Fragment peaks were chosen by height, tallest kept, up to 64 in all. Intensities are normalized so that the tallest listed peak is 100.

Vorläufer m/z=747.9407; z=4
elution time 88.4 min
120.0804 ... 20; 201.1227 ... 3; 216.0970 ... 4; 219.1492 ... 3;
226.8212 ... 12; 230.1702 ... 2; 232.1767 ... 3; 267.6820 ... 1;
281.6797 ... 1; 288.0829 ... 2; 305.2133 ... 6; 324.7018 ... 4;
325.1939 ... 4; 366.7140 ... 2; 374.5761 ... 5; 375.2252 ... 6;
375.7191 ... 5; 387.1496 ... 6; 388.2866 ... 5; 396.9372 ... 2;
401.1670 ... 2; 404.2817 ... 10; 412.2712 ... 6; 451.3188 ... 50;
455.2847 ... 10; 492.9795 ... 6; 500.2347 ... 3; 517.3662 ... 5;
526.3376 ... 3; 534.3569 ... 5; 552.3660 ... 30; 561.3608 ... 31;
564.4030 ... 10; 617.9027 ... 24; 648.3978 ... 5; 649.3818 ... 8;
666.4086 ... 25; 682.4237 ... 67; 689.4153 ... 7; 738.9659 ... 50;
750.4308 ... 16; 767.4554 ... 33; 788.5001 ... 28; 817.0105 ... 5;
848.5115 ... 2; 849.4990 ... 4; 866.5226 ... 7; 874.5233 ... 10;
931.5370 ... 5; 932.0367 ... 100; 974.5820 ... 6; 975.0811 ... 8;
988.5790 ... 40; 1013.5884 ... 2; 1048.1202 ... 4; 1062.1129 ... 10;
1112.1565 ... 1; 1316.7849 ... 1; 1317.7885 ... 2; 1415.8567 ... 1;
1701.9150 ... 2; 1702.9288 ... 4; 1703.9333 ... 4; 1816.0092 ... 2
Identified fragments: [(451.3188, "y1 +K[TMTpro]"), (552.3660, "y2 +T"), (666.4086, "y3 +N"), (767.4554, "y4 +T"), (866.5226, "y5 +V"), (1013.5884, "y6 +F"), (404.2817, "b1 +[TMTpro]-V"), (517.3662, "b2 +L"), (689.4153, "b4 +GD"), (561.3608, "b5^2+ +K[TMTpro]"), (617.9027, "b6^2+ +I"), (682.4237, "b7^2+ +Q[Deamidated]"), (738.9659, "b8^2+ +L"), (788.5001, "b9^2+ +V"), (817.0105, "b10^2+ +G"), (874.5233, "b11^2+ +D"), (932.0367, "b12^2+ +D"), (988.5790, "b13^2+ +L"), (1062.1129, "b14^2+ +F"), (534.3569, "y2-H2O"), (267.6820, "y2-H2O^2+"), (648.3978, "y3-H2O"), (649.3818, "y3-NH3"), (324.7018, "y3-H2O^2+"), (325.1939, "y3-NH3^2+"), (750.4308, "y4-NH3"), (375.2252, "y4-H2O^2+"), (375.7191, "y4-NH3^2+"), (848.5115, "y5-H2O"), (849.4990, "y5-NH3"), (201.1227, "int(VT)"), (216.0970, "int(TN)"), (288.0829, "int(GDD)"), (387.1496, "int(VGDD)"), (401.1670, "int(GDDL)"), (455.2847, "int(IQ[Deamidated]LV)"), (120.0804, "Imm-F"), (305.2133, "intact tag")]
Best hit: [TMTpro]-VLGDK[TMTpro]IQ[Deamidated]LVGDDLFVTNTK[TMTpro]
ID confidence: 99%
Formula: C117[13C]21H229N25[15N]6O40
Calculated mass: 2987.7365 Da
Precursor mass error: -0.9 ppm
Intensity explained: 86%
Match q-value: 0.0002
Neutral mass: 2987.734 Da
Stretches of unproven order: G3-D4

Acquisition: Protein digestion was performed with trypsin. Mass spectrometer used: Orbitrap Fusion Lumos.